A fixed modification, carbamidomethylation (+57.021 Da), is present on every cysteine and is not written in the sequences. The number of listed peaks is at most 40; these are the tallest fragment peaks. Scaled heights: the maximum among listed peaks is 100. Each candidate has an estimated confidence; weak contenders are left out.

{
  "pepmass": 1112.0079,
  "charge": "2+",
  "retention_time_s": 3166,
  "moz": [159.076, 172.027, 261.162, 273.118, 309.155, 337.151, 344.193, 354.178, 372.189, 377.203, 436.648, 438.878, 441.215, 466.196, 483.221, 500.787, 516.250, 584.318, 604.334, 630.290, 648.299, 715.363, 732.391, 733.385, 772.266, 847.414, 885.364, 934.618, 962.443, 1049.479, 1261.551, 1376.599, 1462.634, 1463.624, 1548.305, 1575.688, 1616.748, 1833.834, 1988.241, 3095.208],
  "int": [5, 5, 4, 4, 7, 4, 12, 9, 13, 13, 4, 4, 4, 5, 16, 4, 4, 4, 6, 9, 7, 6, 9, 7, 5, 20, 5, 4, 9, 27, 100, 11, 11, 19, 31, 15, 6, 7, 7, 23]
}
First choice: SAGGVEFLSNPDSN[Deamidated]DQNLTEK (confidence 99%)
Modifications: deamidation on N14
Calculated monoisotopic mass: 2221.9975 Da
Mass error: +1.7 ppm
Bonds covered: 12 of 20
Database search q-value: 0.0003
Order not fixed by the main ion series: S1-A2, E6-F7, S9-N10, P11-D12, N17-L18, T19-K21
Peak identities: 159.076 = b2 | 261.162 = internal-FL | 273.118 = b4 | 344.193 = a5 | 354.178 = b5-H2O | 372.189 = b5 | 377.203 = y3 | 483.221 = b6-H2O | 604.334 = y5 | 630.290 = b7-H2O | 648.299 = b7 | 715.363 = y6-NH3 | 732.391 = y6 | 847.414 = y7 | 962.443 = b10 | 1049.479 = y9 | 1261.551 = b13 | 1376.599 = b14 | 1462.634 = y13 | 1575.688 = y14 | 1833.834 = y16-H2O

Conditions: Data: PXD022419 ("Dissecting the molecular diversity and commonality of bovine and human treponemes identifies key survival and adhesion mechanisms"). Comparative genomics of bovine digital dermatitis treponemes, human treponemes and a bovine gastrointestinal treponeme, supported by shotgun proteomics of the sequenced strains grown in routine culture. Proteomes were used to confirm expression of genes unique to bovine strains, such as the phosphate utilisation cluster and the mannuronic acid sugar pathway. Sample conditions: organism: Treponema phagedenis; material: cell pellet. Digest: trypsin. These spectra were measured on Q Exactive.